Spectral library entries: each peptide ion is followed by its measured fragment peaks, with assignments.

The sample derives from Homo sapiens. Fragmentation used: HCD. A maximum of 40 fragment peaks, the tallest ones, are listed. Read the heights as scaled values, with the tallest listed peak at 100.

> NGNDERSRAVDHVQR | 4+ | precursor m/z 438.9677
110.071/17 [immonium H]
175.118/6 [y1]
270.155/9 [y4++]
303.176/24 [y2]
338.932/10
402.244/23 [y3]
412.951/21
413.201/22
419.702/10
419.951/28
420.200/16
424.206/100
424.457/80
425.950/6
426.198/14
426.447/7
430.208/8
430.453/95
430.702/84
434.709/47 [precursor-NH3++++]
434.959/52 [precursor-NH3++++ 13C]
451.573/23 [y11+++]
489.919/6 [y12+++]
527.930/14 [y13+++]
539.301/7 [y4]
541.262/9 [b10-H2O++]
546.937/91 [y14+++]
550.264/24 [b10++]
550.757/6
573.599/11
573.935/17
578.259/9
579.274/7
579.612/9
590.749/11
599.262/13 [b11-NH3++]
607.776/24 [b11++]
646.785/6
659.278/6
676.300/8 [b12++]
Probability: 0.99

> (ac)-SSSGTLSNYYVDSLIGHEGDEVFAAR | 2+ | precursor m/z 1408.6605
175.119/20 [y1]
268.092/15
270.632/10
343.125/28 [b4-H2O]
361.136/20 [b4]
365.146/13 [int. SNY]
426.162/14
434.190/13 [a5]
444.171/52 [b5-H2O]
462.183/30 [b5]
464.262/22 [y4]
478.232/9 [int. LSNY]
520.950/10
557.256/65 [b6-H2O]
563.331/15 [y5]
575.267/18 [b6]
626.284/12
682.095/12
692.371/46 [y6]
864.420/40 [y8]
939.405/40 [b9]
993.468/19 [y9]
1130.527/27 [y10]
1187.540/100 [y11]
1253.866/9
1272.047/11
1300.638/30 [y12]
1413.718/10 [y13]
1500.739/31 [y14]
1501.768/18
1566.255/13
1586.997/10
1615.786/28 [y15]
1616.781/31 [y15 13C]
1714.835/34 [y16]
1716.044/9
1770.275/12
1860.911/13
1877.917/24 [y17]
1959.416/14
Probability: 0.99

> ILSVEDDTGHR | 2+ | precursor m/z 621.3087
136.076/4
159.113/28 [int. SV-CO]
175.119/26 [y1]
183.150/5
187.108/8 [int. SV]
199.181/66 [a2]
201.124/7 [int. LS]
225.098/13
227.175/27 [b2]
229.119/4 [int. VE]
235.083/5
236.067/8
246.181/4
253.093/43
296.197/15 [b3-H2O]
308.172/21
314.208/11 [b3]
369.200/5 [y3]
383.240/6
406.171/4 [y7-H2O++]
470.247/42 [y4]
520.253/5
541.751/4
585.274/24 [y5]
593.303/9
599.263/8
612.254/13
633.336/5
700.302/29 [y6]
744.406/6
779.441/15
811.335/7 [y7-H2O]
829.344/52 [y7]
928.412/21 [y8]
989.579/18
997.435/5 [y9-H2O]
998.418/5 [y9-NH3]
1015.302/4
1015.445/100 [y9]
1128.529/12 [y10]
Probability: 0.99